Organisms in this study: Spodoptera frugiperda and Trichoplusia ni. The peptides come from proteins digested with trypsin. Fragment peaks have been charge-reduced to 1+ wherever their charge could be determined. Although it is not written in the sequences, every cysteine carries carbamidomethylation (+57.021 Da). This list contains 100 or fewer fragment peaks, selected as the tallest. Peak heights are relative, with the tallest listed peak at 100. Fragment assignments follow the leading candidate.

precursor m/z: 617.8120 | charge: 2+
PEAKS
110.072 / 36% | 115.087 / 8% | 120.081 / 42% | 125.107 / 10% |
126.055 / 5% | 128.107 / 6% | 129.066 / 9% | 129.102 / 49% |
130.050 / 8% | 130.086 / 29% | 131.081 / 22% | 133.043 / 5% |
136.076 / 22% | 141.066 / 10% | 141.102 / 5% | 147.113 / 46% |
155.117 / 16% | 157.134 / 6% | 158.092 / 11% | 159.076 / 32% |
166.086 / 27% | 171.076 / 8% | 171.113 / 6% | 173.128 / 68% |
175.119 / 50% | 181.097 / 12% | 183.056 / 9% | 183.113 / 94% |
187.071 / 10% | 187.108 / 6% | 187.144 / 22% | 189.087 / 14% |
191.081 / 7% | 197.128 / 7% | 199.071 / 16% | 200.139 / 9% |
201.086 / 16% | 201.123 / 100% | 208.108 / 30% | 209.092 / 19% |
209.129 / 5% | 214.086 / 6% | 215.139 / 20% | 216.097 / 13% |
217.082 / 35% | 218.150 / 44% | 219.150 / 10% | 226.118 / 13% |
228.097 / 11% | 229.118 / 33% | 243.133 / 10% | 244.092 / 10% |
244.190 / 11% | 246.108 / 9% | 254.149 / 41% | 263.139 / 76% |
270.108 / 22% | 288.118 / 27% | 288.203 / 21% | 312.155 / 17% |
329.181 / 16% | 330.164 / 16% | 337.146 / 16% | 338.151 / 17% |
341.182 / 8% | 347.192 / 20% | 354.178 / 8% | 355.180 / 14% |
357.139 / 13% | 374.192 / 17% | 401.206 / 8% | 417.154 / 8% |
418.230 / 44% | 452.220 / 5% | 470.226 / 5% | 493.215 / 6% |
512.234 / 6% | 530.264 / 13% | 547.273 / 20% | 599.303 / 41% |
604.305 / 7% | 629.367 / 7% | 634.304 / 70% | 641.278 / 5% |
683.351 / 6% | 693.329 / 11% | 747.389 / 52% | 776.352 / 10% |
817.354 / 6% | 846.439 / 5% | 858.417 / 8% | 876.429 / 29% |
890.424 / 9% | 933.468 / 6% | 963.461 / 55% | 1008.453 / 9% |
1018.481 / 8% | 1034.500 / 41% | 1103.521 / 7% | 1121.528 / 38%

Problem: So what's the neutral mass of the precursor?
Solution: 1233.609 Da, obtained as 2 × (m/z − 1.00728).

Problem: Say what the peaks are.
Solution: 201.123 [b2] | 183.113 [b2-H2O] | 634.304 [y6] | 173.128 [a2] | 963.461 [y9] | 747.389 [y7] | 129.102 [y1-H2O] | 147.113 [y1] | 218.150 [y2] | 418.230 [y4] | 1034.500 [y10] | 254.149 [b3-H2O] | 1121.528 [y11] | 217.082 [internal-SE] | 159.076 [internal-SA] | 876.429 [y8] | 130.086 [y1-NH3] | 288.118 [internal-ASE] | 270.108 [internal-ASE-H2O] | 131.081 [internal-SA-CO] | 215.139 [internal-EL-CO] | 347.192 [y3] | 547.273 [y5] | 330.164 [y3-NH3] | 329.181 [y3-H2O] | 201.086 [internal-EA] | 199.071 [internal-SE-H2O] | 189.087 [internal-SE-CO] | 228.097 [internal-SAS-H2O] | 141.066 [internal-SA-H2O] | 243.133 [internal-EL] | 200.139 [y2-H2O] | 246.108 [internal-SAS] | 401.206 [y4-NH3] | 858.417 [y8-H2O] | 341.182 [b4-H2O] | 1103.521 [y11-H2O] | 470.226 [b5-H2O]

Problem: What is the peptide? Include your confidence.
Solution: LSASELSEAEAK [99%]

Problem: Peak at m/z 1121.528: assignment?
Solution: What appears at m/z 1121.528 is y11, namely the last 11 residues (SASELSEAEAK), charge 1+.